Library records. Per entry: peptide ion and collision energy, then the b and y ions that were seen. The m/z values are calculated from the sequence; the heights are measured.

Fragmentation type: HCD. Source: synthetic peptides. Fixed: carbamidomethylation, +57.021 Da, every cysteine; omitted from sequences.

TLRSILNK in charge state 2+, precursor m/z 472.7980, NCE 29
147.113 = 46 = y1
215.139 = 5 = b2
261.156 = 42 = y2
371.240 = 4 = b3
374.240 = 10 = y3
458.272 = 3 = b4
571.356 = 45 = b5
684.440 = 100 = b6
730.457 = 5 = y6
798.483 = 66 = b7

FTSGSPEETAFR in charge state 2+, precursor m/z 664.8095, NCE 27
175.119 = 2 = y1
249.123 = 24 = b2
322.187 = 2 = y2
393.177 = 2 = b4
393.224 = 3 = y3
425.209 = 26 = y7++
468.725 = 6 = y8++
480.209 = 7 = b5
494.272 = 7 = y4
540.751 = 3 = y10++
591.275 = 4 = y11++
623.315 = 6 = y5
752.357 = 5 = y6
849.410 = 100 = y7
936.442 = 15 = y8
993.464 = 25 = y9
1080.496 = 78 = y10
1181.543 = 8 = y11

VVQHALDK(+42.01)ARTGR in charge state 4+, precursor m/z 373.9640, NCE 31
175.119 = 4 = y1
199.144 = 2 = b2
232.140 = 2 = y2
280.667 = 1 = y5++
333.188 = 4 = y3
365.720 = 36 = y6++
389.551 = 34 = y10+++
423.233 = 18 = y7++
432.237 = 1 = y11+++
465.260 = 3 = y12+++
479.775 = 38 = y8++
515.294 = 100 = y9++
583.823 = 56 = y10++
647.852 = 4 = y11++
730.432 = 2 = y6
845.459 = 1 = y7

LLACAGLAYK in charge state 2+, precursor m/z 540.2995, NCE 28
147.113 = 9 = y1
227.175 = 33 = b2
298.213 = 6 = b3
310.176 = 4 = y2
381.213 = 6 = y3
391.697 = 4 = y7++
427.215 = 5 = y8++
458.243 = 1 = b4
483.758 = 5 = y9++
494.297 = 2 = y4
551.319 = 10 = y5
586.302 = 1 = b6
622.356 = 20 = y6
782.387 = 32 = y7
853.424 = 100 = y8
966.508 = 16 = y9

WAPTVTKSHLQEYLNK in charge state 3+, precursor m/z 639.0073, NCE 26
147.113 = 3 = y1
258.124 = 23 = b2
261.156 = 3 = y2
374.240 = 1 = y3
537.303 = 3 = y4
630.341 = 3 = y10++
666.346 = 3 = y5
680.865 = 8 = y11++
730.399 = 12 = y12++
780.923 = 14 = y13++
794.404 = 5 = y6
829.449 = 100 = y14++
864.968 = 10 = y15++
907.488 = 3 = y7
1131.579 = 3 = y9